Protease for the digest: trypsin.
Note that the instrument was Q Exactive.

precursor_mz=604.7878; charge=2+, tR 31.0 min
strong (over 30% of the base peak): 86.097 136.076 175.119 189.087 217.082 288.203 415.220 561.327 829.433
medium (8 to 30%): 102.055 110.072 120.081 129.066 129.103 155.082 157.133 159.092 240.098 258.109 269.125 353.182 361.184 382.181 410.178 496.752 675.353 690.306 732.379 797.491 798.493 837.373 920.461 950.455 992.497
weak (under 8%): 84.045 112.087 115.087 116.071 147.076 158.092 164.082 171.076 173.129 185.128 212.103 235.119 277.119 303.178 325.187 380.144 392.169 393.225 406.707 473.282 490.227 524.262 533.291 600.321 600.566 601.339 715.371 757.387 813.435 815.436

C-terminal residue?
R = arginine.

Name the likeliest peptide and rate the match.
* SEYPGNPAFAR: confident, 99%

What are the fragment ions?
m/z 829.433: y(8)
m/z 136.076: Y immonium
m/z 217.082: b(2)
m/z 415.220: y(8)++
m/z 175.119: y(1)
m/z 189.087: a(2)
m/z 732.379: y(7)
m/z 269.125: PGN internal
m/z 120.081: F immonium
m/z 992.497: y(9)
m/z 155.082: PG internal
m/z 675.353: y(6)
m/z 102.055: E immonium
m/z 496.752: y(9)++
m/z 84.045: E-H2O immonium
m/z 158.092: y(1)-NH3
m/z 406.707: y(8)-NH3++
m/z 380.144: b(3)
m/z 112.087: R-NH3 immonium
m/z 393.225: y(3)
m/z 212.103: NP internal